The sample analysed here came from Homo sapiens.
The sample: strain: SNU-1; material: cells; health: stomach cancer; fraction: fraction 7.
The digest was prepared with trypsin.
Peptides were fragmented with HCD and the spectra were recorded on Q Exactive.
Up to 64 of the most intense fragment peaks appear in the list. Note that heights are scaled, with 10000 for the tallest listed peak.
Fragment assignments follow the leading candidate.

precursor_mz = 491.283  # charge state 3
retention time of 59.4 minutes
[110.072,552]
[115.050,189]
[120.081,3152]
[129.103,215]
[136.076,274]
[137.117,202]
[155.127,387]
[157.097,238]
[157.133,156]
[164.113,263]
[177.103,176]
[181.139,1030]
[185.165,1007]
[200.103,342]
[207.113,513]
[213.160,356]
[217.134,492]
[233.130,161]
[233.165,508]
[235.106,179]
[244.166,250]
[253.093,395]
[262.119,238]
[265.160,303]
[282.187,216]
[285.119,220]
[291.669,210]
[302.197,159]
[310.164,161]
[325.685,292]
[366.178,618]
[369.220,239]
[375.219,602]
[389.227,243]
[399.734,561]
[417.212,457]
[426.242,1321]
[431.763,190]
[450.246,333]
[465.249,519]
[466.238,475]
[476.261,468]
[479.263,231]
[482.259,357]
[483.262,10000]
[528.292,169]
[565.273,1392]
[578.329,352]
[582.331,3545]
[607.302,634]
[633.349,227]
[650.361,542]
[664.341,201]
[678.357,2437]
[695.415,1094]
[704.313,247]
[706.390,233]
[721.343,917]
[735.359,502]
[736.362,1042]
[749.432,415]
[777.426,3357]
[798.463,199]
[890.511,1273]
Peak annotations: 777.43 (y7); 389.23 (y7++); 890.51 (y8 +L); 426.24 (b4); 483.26 (b5 +G); 582.33 (b6 +V); 695.42 (b7 +L); 129.10 (y1-H2O); 465.25 (b5-H2O); 466.24 (b5-NH3); 157.10 (internal-GV); 185.17 (internal-VL-CO); 213.16 (internal-VL); 253.09 (internal-DH); 369.22 (internal-ITPG); 110.07 (immonium H)
Best hit: NITPGVLPPDHAIK
Assignment confidence: outside chance